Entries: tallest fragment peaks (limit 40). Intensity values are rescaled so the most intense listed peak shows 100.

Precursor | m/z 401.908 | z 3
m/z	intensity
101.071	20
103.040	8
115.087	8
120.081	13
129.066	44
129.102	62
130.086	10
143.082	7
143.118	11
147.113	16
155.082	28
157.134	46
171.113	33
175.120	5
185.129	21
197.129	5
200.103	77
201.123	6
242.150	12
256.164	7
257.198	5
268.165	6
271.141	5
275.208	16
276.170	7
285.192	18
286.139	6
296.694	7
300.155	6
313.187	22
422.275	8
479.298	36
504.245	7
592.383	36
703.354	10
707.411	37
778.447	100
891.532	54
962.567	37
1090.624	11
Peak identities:
  778.447 y_7
  200.103 int. GAA
  129.102 y_1-H2O
  891.532 y_8
  157.134 int. AL-CO
  129.066 int. GA
  707.411 y_6
  962.567 y_9
  479.298 y_4
  592.383 y_5
  171.113 b_2
  313.187 b_4
  185.129 int. AL
  101.071 int. GA-CO
  285.192 a_4
  275.208 y_2
  147.113 y_1
  120.081 imm. F
  242.150 b_3
  143.118 a_2
  1090.624 y_11
  130.086 y_1-NH3
  422.275 y_3
  115.087 int. AA-CO
  256.164 int. AAL
  276.170 int. FK
  143.082 int. AA
  296.694 y_5++
  300.155 int. LAD
  286.139 int. DLG
  257.198 y_2-H2O
Sequences that fit:
  IGAALADLGFKK (prob. 0.99)
Mods: none
Chemical formula: C56H94N14O15
Calculated mass: 1202.7023 Da
Cleavages seen: 11 of 11
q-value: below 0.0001
Stretches of unproven order: none

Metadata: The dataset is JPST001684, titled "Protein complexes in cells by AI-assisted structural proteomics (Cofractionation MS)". Sample source (organism): Bacillus subtilis subsp. subtilis str. 168. Sample conditions: strain: 168. Protease: trypsin. The experiment used Q Exactive as its mass spectrometer.